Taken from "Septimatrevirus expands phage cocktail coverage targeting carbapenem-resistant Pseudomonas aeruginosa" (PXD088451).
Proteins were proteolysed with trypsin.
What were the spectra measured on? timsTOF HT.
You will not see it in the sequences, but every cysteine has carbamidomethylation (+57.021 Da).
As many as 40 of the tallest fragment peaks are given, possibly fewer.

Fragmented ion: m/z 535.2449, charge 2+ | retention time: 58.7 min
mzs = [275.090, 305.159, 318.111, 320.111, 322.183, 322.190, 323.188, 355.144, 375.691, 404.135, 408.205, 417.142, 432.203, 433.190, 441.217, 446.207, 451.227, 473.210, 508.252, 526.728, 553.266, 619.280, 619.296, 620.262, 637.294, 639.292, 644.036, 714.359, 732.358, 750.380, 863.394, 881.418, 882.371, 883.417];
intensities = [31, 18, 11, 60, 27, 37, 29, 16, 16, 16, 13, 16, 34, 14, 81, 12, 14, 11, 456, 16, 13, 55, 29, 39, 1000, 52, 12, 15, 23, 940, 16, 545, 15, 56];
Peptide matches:
- GMMLEGEFR 0.99
Calculated mass: 1068.4732 Da
Explained intensity: 90%
Bonds covered: 6 of 8
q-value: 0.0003
Neutral mass: 1068.475 Da
Peak assignments:
m/z 305.159: y2-NH3
m/z 320.111: b3
m/z 322.190: y2
m/z 375.691: y6++
m/z 432.203: y7-H2O++
m/z 433.190: b4
m/z 441.217: y7++
m/z 451.227: y3
m/z 508.252: y4
m/z 526.728: precursor-NH3++
m/z 619.280: y5-H2O
m/z 620.262: y5-NH3
m/z 637.294: y5
m/z 732.358: y6-H2O
m/z 750.380: y6
m/z 863.394: y7-H2O
m/z 881.418: y7